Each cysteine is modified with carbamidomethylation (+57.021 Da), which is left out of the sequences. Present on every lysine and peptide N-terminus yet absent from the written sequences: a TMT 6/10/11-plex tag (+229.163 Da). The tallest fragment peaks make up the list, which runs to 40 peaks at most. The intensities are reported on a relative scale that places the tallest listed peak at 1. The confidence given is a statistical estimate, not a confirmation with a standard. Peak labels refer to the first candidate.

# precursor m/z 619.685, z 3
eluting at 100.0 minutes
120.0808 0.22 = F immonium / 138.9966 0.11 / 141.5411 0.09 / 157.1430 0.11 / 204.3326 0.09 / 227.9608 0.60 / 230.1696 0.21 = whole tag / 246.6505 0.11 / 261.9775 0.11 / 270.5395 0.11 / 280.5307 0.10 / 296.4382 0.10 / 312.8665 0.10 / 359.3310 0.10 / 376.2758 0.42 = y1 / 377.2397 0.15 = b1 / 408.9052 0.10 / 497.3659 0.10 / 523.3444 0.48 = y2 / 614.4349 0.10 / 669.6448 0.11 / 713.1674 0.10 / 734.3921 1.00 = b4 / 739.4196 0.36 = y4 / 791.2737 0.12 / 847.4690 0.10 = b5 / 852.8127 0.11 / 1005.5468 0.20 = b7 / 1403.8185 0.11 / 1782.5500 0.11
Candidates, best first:
#1 FLEDLTGISEFK (confidence 99%)
Modifications: only the fixed ones
Elemental formula: C81[13C]8H139N15[15N]2O25
Calculated monoisotopic mass: 1856.0337 Da
Matched intensity: 54%
Bond coverage: 7 of 11
Organism: Drosophila melanogaster
Stretches of unproven order: L2-D4, T6-G7, S9-E10

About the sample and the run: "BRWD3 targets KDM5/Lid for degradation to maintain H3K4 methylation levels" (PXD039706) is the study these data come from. Sample: Drosophila melanogaster. Sample details: material: embryos; time: 18-24 h after egg laying; extract: anti-HA immunoprecipitation; mixed conditions: BRWD3-HA IP and Oregon-R control IP, 3 replicates each. Protease used: trypsin. The mass spectrometer used was Orbitrap Fusion, with HCD as the fragmentation method.